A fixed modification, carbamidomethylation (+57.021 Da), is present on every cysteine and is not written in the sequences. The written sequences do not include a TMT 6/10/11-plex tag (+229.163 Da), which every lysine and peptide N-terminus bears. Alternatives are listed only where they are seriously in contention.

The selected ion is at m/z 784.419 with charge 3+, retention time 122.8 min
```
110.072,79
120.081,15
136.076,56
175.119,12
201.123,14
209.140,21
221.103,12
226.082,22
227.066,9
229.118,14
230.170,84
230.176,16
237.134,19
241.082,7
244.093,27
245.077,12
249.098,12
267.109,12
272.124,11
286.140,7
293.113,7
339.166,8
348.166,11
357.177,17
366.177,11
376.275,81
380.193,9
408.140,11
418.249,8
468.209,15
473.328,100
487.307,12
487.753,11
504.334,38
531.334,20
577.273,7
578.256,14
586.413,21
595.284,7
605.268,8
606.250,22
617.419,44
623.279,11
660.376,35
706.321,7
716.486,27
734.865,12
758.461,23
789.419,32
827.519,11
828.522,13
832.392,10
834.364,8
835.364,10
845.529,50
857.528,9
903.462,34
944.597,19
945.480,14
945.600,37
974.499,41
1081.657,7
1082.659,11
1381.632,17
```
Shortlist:
* STLEENAYEDIVGDLPK | 99%
Mods: only the fixed ones
Elemental formula: C98[13C]8H169N21[15N]2O36
Calculated mass: 2350.2310 Da
Share of listed intensity explained: 43%
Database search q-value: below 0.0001
Protein: DENN domain-containing protein 2B (DENND2B, P78524)
Location: 481-497
Organism: Homo sapiens
Residues whose order the peaks leave open: S1-T2, Y8-D10, G13-D14
Peaks accounted for:
immonium Y 136.076
intact tag 230.170
internal VGD 272.124
internal GDL 286.140
y1 376.275
internal YED 408.140
b2 418.249
y2 473.328
b3 531.334
y3 586.413
b4 660.376
y5 758.461
b5 789.419
y6 857.528
b6 903.462
b7 974.499
b10 1381.632

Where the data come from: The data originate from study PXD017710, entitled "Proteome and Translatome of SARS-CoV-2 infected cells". The sample derives from Homo sapiens. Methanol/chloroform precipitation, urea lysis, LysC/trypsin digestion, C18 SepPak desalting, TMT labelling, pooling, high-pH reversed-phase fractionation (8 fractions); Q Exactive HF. Sample details: run type: fraction series; material: cells; fraction: 2. Digestion enzyme: trypsin. The measurements used Q Exactive HF as the mass spectrometer and HCD for fragmentation.